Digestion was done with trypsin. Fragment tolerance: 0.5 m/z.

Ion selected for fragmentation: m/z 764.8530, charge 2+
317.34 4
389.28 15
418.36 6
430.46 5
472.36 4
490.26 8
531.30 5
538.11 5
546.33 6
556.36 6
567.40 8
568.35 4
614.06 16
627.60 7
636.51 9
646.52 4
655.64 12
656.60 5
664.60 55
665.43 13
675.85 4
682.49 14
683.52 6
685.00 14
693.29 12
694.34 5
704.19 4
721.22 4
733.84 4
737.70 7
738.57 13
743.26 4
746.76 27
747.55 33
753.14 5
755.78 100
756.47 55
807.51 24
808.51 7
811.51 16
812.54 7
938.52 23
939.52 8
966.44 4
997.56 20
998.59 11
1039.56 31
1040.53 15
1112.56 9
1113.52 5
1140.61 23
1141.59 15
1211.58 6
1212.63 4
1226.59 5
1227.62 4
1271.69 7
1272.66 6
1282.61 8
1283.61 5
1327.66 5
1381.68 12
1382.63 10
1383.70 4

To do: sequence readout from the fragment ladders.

The precursor, m/z 764.8530 with charge state 2+, has neutral mass 1527.691 Da.

y series read C-terminus first; origin at water plus a proton (19.018):
y(n) 418.36: +399.34 = a gap that this step does not resolve
y(n) 546.33: +127.97 = K/Q
y(n) 693.29: +146.96 = F
y(n) 807.51: +114.22 = N
y(n) 938.52: +131.01 = M
y(n) 1039.56: +101.04 = T
y(n) 1140.61: +101.05 = T
y(n) 1271.69: +131.08 = M
From the final y ion to the whole peptide (MH+): 257.01 = a gap that may be A + W, or C(+57.02) + P, or E + K/Q, or R + T (this step gives no order)

b ladder, starting at 1.007 for a proton, read from the N-terminus:
b(n) 389.28: +388.27 = a gap that this step does not resolve
b(n) 490.26: +100.98 = T
b(n) 1382.63: +892.37 = a gap that this step does not resolve
MH+ less water exceeds the last b ion by 128.06, corresponding to K/Q

From b 1382.63, y 418.36 and the neutral mass: 271.28 = a gap that may be D + R (this step gives no order)

The steps fix [gap 257.01]MTTMNF(K/Q)[gap 271.28](K/Q), where a mass stands for residues that they leave open.

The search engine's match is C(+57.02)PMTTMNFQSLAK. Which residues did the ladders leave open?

Gap 257.01 -> C(+57.02)P (257.083)
Gap 271.28 -> SLA (271.153)
Peptide mass: 1527.688 Da (calculated).

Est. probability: 99%
Explained peaks:
ion	m/z
p-H2O++	755.78
y9	1039.56
y7	807.51
y10	1140.61
y8	938.52
y10 13C	1141.59
y9 13C	1040.53
b3	389.28
y12++	685.00
y6	693.29
b12	1382.63
y11++	636.51
y8 13C	939.52
b4	490.26
y11	1271.69
y7 13C	808.51
y5	546.33
y4	418.36
y11 13C	1272.66
b8-NH3	966.44
b6-H2O	704.19
b12 13C	1383.70